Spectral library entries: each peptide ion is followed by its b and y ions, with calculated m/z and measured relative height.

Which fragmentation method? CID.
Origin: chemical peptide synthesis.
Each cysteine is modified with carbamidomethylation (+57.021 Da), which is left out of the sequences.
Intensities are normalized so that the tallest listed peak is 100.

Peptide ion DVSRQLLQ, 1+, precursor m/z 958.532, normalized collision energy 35
458.24 9 b4
586.29 4 b5
657.40 3 y5
699.38 10 b6
744.44 5 y6
812.46 45 b7
843.50 100 y7

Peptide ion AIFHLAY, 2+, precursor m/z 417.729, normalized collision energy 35
182.08 64 y1
185.13 31 b2
235.13 17 b4++
252.13 1 y4++
253.12 8 y2
327.19 13 b6++
332.20 2 b3
366.20 2 y3
382.21 4 y6++
469.26 7 b4
503.26 3 y4
582.34 10 b5
650.33 69 y5
653.38 100 b6

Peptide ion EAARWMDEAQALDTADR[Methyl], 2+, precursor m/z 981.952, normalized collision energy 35
428.23 3 b4
476.25 37 y4
591.27 5 y5
614.30 2 b5
630.28 1 b11++
704.36 3 y6
744.33 1 b13++
745.35 5 b6
775.39 6 y7
846.39 3 y14++
860.37 100 b7
881.91 4 y15++
887.89 2 b16++
903.45 4 y8
917.43 31 y16++
974.49 13 y9
989.41 5 b8
1060.45 4 b9
1103.53 94 y10
1188.51 7 b10
1218.56 9 y11
1259.55 4 b11
1349.60 5 y12
1372.63 8 b12
1487.66 56 b13
1535.68 10 y13
1659.74 2 b15
1774.77 29 b16

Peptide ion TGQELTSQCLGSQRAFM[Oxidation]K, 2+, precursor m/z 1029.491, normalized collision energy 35
512.25 17 y4
630.31 17 b6
668.35 17 y5
765.36 17 y13++
796.41 33 y6
809.39 33 b15++
821.91 50 y14++
845.40 33 b8
883.45 50 y7
886.43 50 y15++
940.47 100 y8
956.44 17 b17++
978.97 33 y17++
1005.43 33 b9
1053.55 67 y9
1118.51 17 b10
1213.58 100 y10
1341.64 50 y11
1428.67 100 y12
1529.72 67 y13
1546.73 50 b14
1617.76 33 b15
1764.83 67 b16

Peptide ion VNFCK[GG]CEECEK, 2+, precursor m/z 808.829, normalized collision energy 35
361.19 6 b3
436.19 13 y3
521.22 2 b4
548.72 2 y7++
565.23 14 y4
628.74 16 y8++
694.27 15 y5
702.27 100 y9++
735.78 2 b10++
759.29 17 y10++
763.36 18 b5
854.30 31 y6
923.39 6 b6
1052.43 9 b7
1096.44 24 y7
1181.47 7 b8
1256.47 14 y8
1341.50 2 b9
1403.54 8 y9
1470.54 5 b10

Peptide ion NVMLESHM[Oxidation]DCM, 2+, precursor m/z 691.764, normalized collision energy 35
214.12 7 b2
310.09 6 y2
345.16 13 b3
355.11 1 y5++
406.19 3 b7++
425.12 10 y3
458.24 15 b4
463.15 1 y7++
479.71 1 b8++
519.69 10 y8++
537.22 12 b9++
572.15 19 y4
585.21 33 y9++
587.29 50 b5
617.24 47 b10++
674.32 100 b6
709.21 17 y5
796.24 18 y6
925.28 17 y7
958.41 11 b8
1038.37 21 y8
1073.44 17 b9
1169.41 20 y9
1233.47 2 b10